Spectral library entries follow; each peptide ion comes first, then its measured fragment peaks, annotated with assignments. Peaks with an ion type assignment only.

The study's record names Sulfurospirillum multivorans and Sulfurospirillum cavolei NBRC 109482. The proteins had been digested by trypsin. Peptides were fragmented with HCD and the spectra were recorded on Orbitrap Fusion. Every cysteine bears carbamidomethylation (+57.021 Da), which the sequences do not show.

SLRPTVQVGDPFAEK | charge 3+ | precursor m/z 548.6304
147.113	9	y1
173.129	15	a2
183.113	7	b2-18
217.134	7	internal PF-28
245.129	8	internal PF
276.155	7	y2
296.160	9	y5^2+
316.166	8	internal PFA
318.695	6	b6-18^2+
327.700	7	b6^2+
347.193	16	y3
357.225	12	b3
391.730	19	b7^2+
445.209	10	internal PFAE
486.743	9	y9-18^2+
494.261	6	y4
537.315	17	b5-18
555.326	50	b5
591.315	100	y5
626.399	25	a6
654.394	64	b6
706.342	8	y6
754.458	8	a7
763.363	58	y7
782.453	64	b7
862.432	32	y8
973.464	10	y9-17
Certainty: near certain

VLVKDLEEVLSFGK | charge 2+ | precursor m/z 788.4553
120.081	32	imm(F)
129.102	91	y1-18
130.086	9	y1-17
147.113	18	y1
185.165	54	a2
201.123	10	internal LS
204.134	34	y2
213.160	100	b2
228.171	28	internal VK
312.228	12	b3
351.203	31	y3
438.235	44	y4
551.320	20	y5
555.351	16	b5
632.844	54	y11^2+
650.389	14	y6
682.378	48	y12^2+
738.921	16	y13^2+
779.428	18	y7
908.473	24	y8
926.521	17	b8
1021.556	32	y9
1025.589	12	b9
1136.585	74	y10
1138.672	9	b10
1264.680	42	y11
1363.747	18	y12
Certainty: near certain

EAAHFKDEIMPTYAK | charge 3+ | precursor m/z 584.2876
129.102	18	y1-18
130.086	9	y1-17
136.076	11	imm(Y)
147.113	15	y1
173.092	11	a2
199.108	6	internal PT
201.087	7	b2
218.150	10	y2
290.161	16	y5^2+
344.161	7	internal PTY-18
362.171	8	internal PTY
381.214	14	y3
391.173	9	b4-18
391.186	7	b7-18^2+
409.184	6	b4
433.209	10	internal PTYA
455.707	10	b8-18^2+
482.262	10	y4
512.249	7	b9-18^2+
538.242	6	b5-18
561.304	7	y5-18
578.286	10	precursor-18^3+
578.619	11	precursor-18^3+ iso1
579.315	100	y5
710.356	35	y6
823.441	8	y7
910.408	12	b8-18
928.418	10	b8
1023.492	7	b9-18
Certainty: near certain

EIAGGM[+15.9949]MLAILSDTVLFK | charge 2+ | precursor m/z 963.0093
120.081	28	imm(F)
129.102	33	y1-18
147.113	33	y1
173.128	15	internal LS-28
185.129	16	internal IA
201.123	17	internal LS
215.139	54	a2
243.134	28	b2
262.085	20	internal GGM[+15.9949]
294.181	28	y2
333.123	19	internal AGGM[+15.9949]
407.265	36	y3
410.204	32	b5-18
557.239	55	b6-18
607.383	19	y5
688.281	24	b7-18
809.441	50	y7
922.526	73	y8
1035.610	63	y9
1106.646	100	y10
1219.731	44	y11
1350.771	29	y12
Certainty: near certain

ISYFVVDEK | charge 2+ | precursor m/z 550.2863
129.102	100	y1-18
130.086	8	y1-17
136.076	25	imm(Y)
147.113	14	y1
173.128	20	a2
201.123	15	b2
276.155	7	y2
490.251	7	y4
541.279	6	precursor-18^2+
589.321	9	y5
736.389	10	y6
899.452	10	y7
986.485	13	y8
Certainty: near certain

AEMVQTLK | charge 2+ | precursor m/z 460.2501
129.103	8	y1-18
130.087	6	y1-17
147.113	16	y1
173.093	100	a2
201.087	65	b2
212.103	7	internal QT-18
228.135	6	internal VQ
230.114	6	internal QT
260.197	10	y2
311.172	5	internal VQT-18
325.188	3	internal QTL-18
329.183	5	internal VQT
332.128	6	b3
343.198	2	internal QTL
359.176	9	internal MVQ
361.245	23	y3
471.294	10	y4-18
472.278	13	y4-17
489.305	22	y4
570.363	2	y5-18
588.374	34	y5
701.405	3	y6-18
719.415	58	y6
830.448	4	y7-18
848.458	6	y7
Certainty: near certain